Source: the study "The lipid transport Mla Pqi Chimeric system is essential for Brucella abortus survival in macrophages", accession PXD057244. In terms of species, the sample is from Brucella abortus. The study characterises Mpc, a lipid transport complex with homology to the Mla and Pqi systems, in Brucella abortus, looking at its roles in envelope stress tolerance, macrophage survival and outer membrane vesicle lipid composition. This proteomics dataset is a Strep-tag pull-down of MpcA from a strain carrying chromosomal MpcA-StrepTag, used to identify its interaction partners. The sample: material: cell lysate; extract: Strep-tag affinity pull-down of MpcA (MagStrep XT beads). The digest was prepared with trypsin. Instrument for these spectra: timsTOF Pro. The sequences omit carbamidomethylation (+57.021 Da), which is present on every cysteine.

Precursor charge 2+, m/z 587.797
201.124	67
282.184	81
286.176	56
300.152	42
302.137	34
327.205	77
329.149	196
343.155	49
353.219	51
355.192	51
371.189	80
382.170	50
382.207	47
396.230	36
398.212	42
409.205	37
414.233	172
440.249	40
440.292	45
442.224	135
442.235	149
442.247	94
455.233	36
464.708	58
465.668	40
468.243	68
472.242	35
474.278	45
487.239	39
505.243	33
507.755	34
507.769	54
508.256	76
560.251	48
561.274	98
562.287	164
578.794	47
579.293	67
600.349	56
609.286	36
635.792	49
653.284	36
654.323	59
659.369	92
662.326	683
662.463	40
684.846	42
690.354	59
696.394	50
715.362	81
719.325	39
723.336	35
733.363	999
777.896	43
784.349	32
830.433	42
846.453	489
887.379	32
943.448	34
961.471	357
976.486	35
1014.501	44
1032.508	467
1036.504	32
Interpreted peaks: y4 = 561.274, y5 +T = 662.326, y6 +A = 733.363, y7 +L = 846.453, y8 +D = 961.471, y9 +A = 1032.508, b4 = 329.149, b5 +L = 442.235, y6-H2O = 715.362, y8-H2O = 943.448, y8-H2O++ = 472.242, y9-H2O = 1014.501, y9-H2O++ = 507.755, a5 = 414.233, precursor-H2O++ = 578.794, precursor-NH3++ = 579.293, int(LAT) = 286.176, int(ATE) = 302.137
Candidates, best first:
- AAADLATEWAR [near certain, 99%]
Modifications: none
Calculated mass: 1173.5778 Da
Intensity explained: 62%
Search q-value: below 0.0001
Source protein: Pyruvate dehydrogenase E1 component subunit alpha (pdhA, Q57D10)
Residues: 241-251
Precursor neutral mass: 1173.579 Da
Residues the ladder does not order: E8-R11